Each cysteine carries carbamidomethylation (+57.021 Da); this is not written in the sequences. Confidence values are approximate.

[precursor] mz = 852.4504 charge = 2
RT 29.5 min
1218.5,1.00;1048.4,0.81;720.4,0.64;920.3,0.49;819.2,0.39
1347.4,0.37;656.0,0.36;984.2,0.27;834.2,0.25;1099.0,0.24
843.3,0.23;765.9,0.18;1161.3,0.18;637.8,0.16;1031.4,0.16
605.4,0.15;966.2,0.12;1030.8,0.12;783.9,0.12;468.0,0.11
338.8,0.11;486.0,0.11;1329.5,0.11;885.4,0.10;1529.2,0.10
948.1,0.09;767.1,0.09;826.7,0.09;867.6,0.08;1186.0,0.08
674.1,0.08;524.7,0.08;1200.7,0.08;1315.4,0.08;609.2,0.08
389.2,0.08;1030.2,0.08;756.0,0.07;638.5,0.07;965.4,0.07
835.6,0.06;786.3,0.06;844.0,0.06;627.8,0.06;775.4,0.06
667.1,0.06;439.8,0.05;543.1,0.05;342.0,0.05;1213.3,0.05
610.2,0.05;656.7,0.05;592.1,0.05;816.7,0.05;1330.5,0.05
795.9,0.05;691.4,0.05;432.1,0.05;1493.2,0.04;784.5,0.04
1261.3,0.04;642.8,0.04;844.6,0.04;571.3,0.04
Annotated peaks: 389.2 y3, 605.4 y5, 720.4 y6, 819.2 y7, 920.3 y8, 1048.4 y9, 524.7 y9^2, 1161.3 y10, 1218.5 y11, 1347.4 y12, 674.1 y12^2, 795.9 y15^2, 486.0 b5, 543.1 b6, 656.0 b7, 885.4 b9, 984.2 b10, 1315.4 b13, 1031.4 y9-NH3, 1329.5 y12-H2O, 468.0 b5-H2O, 966.2 b10-H2O, 843.3 precursor-H2O^2
Putative IDs: {"LGSVEGIQTVDSETLR": "99%"}
Mods: none
Molecular formula: C71H122N20O28
Precursor error: +7.3 ppm
Protein's organism: Trichococcus patagoniensis
Observed mass: 1702.886 Da
Order not fixed by the main ion series: G2-V4, S12-E13, T14-R16

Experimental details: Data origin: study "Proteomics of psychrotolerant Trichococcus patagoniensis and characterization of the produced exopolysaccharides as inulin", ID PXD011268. Sample species: Trichococcus patagoniensis. Recorded for this sample: strain: DSM 18806T; material: cells; treatment: growth at 0 °C; extract: French press lysate, in-gel tryptic digest; fraction: gel slice a. enzyme=trypsin. Instrument and fragmentation method: LTQ Orbitrap, CID. Expect fragment mass errors of up to 0.5 m/z.